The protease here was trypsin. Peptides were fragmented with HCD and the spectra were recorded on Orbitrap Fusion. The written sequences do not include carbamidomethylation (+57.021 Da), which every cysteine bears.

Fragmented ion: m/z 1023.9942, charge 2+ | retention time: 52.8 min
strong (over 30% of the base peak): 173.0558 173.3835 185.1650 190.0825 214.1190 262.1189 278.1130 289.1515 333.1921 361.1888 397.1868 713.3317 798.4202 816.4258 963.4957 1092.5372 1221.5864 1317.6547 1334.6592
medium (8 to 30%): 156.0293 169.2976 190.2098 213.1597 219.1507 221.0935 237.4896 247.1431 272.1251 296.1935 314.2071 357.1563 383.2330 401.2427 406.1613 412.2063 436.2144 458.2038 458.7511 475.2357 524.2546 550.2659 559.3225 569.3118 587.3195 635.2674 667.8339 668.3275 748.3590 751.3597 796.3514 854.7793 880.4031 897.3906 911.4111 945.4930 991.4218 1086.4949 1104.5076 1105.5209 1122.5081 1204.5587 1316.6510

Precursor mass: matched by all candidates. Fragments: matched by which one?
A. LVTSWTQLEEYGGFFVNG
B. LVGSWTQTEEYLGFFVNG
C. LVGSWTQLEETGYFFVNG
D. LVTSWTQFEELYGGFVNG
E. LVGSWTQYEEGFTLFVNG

Choice D, LVTSWTQFEELYGGFVNG.

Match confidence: near certain, 99%
Fragment assignments: 1221.5864: b(10), 1334.6592: b(11), 190.0825: y(2), 262.1189: GGF internal, 289.1515: y(3), 713.3317: y(7), 963.4957: b(8), 173.0558: y(2)-NH3, 361.1888: FVN internal, 1317.6547: b(11)-NH3, 1092.5372: b(9), 816.4258: b(7), 214.1190: VN internal, 278.1130: YGG internal, 185.1650: a(2), 798.4202: b(7)-H2O, 569.3118: b(5)-H2O, 1204.5587: b(10)-NH3, 1316.6510: b(11)-H2O, 945.4930: b(8)-H2O, 550.2659: y(6), 213.1597: b(2), 559.3225: a(5), 587.3195: b(5), 383.2330: b(4)-H2O, 272.1251: y(3)-NH3, 406.1613: FEE internal, 219.1507: FV-CO internal, 314.2071: b(3), 296.1935: b(3)-H2O, 401.2427: b(4), 436.2144: y(4), 247.1431: FV internal, 221.0935: YG internal